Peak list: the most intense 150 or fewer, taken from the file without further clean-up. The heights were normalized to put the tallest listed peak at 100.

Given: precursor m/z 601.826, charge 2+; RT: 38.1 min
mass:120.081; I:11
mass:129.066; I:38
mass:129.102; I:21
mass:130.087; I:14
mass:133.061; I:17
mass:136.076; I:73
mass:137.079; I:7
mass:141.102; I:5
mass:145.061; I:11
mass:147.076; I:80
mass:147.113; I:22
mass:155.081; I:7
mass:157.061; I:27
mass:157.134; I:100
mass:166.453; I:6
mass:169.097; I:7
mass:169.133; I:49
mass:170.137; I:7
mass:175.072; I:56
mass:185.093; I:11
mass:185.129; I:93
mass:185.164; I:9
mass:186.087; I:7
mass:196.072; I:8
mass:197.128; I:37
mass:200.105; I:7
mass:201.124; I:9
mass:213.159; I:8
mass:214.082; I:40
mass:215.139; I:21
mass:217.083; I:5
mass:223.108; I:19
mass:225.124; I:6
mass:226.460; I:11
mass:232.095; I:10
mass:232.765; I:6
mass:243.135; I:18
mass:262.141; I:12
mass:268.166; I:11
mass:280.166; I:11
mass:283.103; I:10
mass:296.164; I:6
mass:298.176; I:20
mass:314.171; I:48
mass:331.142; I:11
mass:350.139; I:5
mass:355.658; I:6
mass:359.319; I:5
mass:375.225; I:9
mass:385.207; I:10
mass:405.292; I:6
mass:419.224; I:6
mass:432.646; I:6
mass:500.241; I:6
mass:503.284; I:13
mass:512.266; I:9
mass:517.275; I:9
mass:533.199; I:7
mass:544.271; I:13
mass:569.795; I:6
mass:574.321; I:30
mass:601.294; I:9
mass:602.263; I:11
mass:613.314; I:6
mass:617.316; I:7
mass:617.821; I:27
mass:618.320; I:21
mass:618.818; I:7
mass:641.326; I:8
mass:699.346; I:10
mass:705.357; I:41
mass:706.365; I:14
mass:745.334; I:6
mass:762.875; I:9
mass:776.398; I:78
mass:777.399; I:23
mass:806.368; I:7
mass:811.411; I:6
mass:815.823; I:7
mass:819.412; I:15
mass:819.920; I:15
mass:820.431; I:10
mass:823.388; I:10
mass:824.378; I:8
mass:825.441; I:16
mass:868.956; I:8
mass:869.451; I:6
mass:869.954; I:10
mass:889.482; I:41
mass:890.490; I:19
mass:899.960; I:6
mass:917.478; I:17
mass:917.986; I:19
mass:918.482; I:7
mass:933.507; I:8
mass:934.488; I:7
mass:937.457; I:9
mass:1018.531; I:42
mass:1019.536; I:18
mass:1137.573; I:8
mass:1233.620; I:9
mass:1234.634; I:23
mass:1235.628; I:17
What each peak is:
147.113  y1
262.141  y2
375.225  y3
503.284  y4
574.321  y5
705.357  y6
776.398  y7
889.482  y8
1018.531  y9
185.129  b2
314.171  b3
129.102  y1-18
130.087  y1-17
296.164  b3-18
811.411  b8-17
157.134  a2
331.142  internal MAQ
706.365  y6 M+1
777.399  y7 M+1
890.490  y8 M+1
1019.536  y9 M+1
Suggested sequence: ALELAMAQIDK
Assignment confidence: 0.99
Alternatives: none
Chemical formula: C52H91N13O17S | Cleavages seen: 9 of 10 | Order not fixed by the main ion series: A1-L2

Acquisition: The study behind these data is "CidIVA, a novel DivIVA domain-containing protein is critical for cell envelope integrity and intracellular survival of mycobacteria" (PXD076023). Conditions of this sample: organism: Mycobacterium smegmatis; material: cell lysate immunoprecipitate; treatment: anti-FLAG pull-down; time: 12 h growth. The proteins were cleaved with trypsin. Instrument = orbitrap; fragmentation = HCD.